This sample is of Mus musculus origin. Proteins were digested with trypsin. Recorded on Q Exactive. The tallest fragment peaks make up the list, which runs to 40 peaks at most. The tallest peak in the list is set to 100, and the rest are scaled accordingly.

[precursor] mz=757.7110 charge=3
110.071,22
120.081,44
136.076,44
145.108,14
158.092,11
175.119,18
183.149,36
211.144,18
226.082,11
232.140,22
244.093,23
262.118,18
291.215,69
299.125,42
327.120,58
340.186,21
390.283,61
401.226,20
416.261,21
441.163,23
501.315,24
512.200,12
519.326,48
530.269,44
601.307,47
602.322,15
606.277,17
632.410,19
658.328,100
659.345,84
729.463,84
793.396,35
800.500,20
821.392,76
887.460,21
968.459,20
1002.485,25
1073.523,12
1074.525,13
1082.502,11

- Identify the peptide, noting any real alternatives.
  1. [iTRAQ4plex]-AANEAGYFNEEMAPIEVK[iTRAQ4plex] - 0.99

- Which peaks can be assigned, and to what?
  b(6) at 658.328; y(5) at 729.463; b(7) at 821.392; y(1) at 291.215; y(2) at 390.283; y(3) at 519.326; b(5) at 601.307; Y immonium at 136.076; F immonium at 120.081; b(4) at 530.269; int PI-CO at 183.149; a(7) at 793.396; y(3)-H2O at 501.315; int NE at 244.093; int PIE at 340.186; b(8) at 968.459; b(3) at 401.226; y(6) at 800.500; y(4) at 632.410; int FN at 262.118; int PI at 211.144; whole tag at 145.108; b(9) at 1082.502; int NE-H2O at 226.082

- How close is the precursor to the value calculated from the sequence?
  m/z calculated: 757.7117. Resulting error: -0.9 ppm.

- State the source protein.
  3-ketoacyl-CoA thiolase, mitochondrial (Acaa2, Q8BWT1), residues 192 to 209.

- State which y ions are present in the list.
  y1, y2, y3, y4, y5 and y6.